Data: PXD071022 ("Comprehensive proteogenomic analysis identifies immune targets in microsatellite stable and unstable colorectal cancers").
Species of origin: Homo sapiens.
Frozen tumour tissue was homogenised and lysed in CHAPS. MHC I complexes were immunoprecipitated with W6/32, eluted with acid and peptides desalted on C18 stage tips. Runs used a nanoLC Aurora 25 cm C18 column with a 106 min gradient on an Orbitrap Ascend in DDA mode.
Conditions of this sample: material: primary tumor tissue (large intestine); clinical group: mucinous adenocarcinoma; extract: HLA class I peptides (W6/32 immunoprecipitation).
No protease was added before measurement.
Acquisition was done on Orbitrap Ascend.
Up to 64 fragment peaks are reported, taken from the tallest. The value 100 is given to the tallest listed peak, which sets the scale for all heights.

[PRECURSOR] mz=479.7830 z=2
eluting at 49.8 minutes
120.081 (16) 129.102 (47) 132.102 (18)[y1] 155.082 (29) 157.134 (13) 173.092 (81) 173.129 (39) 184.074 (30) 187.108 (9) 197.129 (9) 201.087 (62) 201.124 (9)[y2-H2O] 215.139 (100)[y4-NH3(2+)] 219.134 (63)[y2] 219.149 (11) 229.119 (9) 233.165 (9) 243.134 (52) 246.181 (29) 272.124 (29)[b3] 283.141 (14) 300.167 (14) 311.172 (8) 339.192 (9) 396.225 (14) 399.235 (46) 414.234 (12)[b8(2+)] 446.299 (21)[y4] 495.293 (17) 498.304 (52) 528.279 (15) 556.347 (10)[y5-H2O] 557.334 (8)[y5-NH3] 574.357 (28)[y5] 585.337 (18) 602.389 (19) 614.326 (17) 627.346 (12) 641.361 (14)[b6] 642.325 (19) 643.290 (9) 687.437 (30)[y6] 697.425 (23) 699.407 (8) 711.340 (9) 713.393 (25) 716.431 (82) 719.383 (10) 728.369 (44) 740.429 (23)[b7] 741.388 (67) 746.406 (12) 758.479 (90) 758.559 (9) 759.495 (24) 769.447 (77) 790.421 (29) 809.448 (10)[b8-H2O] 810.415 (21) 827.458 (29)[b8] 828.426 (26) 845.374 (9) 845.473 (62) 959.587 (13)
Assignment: AAELQKVSL
Estimated confidence: more likely than not, 75%
Other contenders: AEAIQTVKV [less likely, 15%]; IENGKVVSI [less likely, 5%]